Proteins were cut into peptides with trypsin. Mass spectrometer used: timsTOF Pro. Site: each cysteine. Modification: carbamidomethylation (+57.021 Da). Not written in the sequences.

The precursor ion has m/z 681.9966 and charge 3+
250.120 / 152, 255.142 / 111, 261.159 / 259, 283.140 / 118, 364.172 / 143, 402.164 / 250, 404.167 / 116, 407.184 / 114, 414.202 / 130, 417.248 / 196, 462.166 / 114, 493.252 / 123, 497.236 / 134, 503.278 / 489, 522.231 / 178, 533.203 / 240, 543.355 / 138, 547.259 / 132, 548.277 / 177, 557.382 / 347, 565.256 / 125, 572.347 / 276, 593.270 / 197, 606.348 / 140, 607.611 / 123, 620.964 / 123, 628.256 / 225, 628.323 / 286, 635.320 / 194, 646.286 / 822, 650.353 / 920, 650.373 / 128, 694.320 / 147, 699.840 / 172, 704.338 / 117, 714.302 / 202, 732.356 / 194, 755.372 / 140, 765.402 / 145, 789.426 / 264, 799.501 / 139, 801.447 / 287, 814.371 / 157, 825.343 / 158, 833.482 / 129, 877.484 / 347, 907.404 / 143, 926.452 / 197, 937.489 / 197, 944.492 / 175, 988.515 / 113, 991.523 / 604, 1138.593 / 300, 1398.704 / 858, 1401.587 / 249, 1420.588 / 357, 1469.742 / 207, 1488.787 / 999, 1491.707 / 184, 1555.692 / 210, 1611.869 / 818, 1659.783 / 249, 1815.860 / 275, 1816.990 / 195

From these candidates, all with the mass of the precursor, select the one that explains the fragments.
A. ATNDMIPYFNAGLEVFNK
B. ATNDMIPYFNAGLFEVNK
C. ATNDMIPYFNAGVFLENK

ATNDMIPYFNAGVFLENK, candidate C.

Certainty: 99%
Ions assigned: 261.159 (y2), 503.278 (y4), 650.353 (y5), 877.484 (y8), 991.523 (y9), 1138.593 (y10), 1398.704 (y12), 402.164 (b4), 533.203 (b5), 646.286 (b6), 789.426 (y7-NH3), 417.248 (int. GVFL), 462.166 (int. TNDM), 593.270 (int. PYFNA)